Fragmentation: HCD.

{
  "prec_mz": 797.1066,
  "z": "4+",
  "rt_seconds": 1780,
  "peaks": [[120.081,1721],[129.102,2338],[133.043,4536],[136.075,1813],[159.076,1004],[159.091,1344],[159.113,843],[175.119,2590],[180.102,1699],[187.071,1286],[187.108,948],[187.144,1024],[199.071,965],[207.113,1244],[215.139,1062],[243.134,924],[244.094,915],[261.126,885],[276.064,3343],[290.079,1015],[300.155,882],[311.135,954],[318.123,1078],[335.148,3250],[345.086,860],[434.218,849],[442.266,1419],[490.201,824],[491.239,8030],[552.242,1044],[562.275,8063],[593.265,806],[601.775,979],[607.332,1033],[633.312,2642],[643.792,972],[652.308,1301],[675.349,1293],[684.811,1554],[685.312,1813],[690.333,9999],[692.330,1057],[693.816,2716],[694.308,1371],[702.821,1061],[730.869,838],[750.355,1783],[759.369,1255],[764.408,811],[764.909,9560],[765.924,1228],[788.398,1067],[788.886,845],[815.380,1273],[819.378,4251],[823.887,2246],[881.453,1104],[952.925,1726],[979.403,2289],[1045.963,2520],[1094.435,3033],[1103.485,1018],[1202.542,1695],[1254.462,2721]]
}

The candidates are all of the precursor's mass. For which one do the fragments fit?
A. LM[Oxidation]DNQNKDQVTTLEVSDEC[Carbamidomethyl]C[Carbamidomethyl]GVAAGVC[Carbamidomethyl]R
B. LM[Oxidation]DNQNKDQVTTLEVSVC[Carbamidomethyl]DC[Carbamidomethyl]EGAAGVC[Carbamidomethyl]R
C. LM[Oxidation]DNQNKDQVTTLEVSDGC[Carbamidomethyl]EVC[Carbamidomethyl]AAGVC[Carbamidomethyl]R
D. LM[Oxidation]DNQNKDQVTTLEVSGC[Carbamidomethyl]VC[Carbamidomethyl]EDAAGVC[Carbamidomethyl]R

Option: B; peptide: LM[Oxidation]DNQNKDQVTTLEVSVC[Carbamidomethyl]DC[Carbamidomethyl]EGAAGVC[Carbamidomethyl]R.

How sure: 99%
Fragment annotation:
* 133.043 = imm(C(cam))
* 159.076 = int(EG-CO)
* 159.113 = int(VS-CO)
* 175.119 = y_1
* 187.071 = int(EG)
* 187.108 = int(VS)
* 187.144 = int(TL-CO)
* 215.139 = int(TL)
* 243.134 = int(LE)
* 244.094 = int(DQ)
* 261.126 = b_2
* 276.064 = int(C[Carbamidomethyl]D)
* 290.079 = int(C[Carbamidomethyl]E)
* 318.123 = y_2-NH3
* 335.148 = y_2
* 434.218 = y_3
* 490.201 = b_4
* 491.239 = y_4
* 552.242 = b_9 2+
* 562.275 = y_5
* 593.265 = b_10-NH3 2+
* 601.775 = b_10 2+
* 633.312 = y_6
* 643.792 = b_11-NH3 2+
* 690.333 = y_7
* 693.816 = b_12-H2O 2+
* 694.308 = b_12-NH3 2+
* 702.821 = b_12 2+
* 750.355 = b_13-H2O 2+
* 759.369 = b_13 2+
* 815.380 = b_14-NH3 2+
* 819.378 = y_8
* 823.887 = b_14 2+
* 979.403 = y_9
* 1094.435 = y_10
* 1103.485 = b_9
* 1202.542 = b_10
* 1254.462 = y_11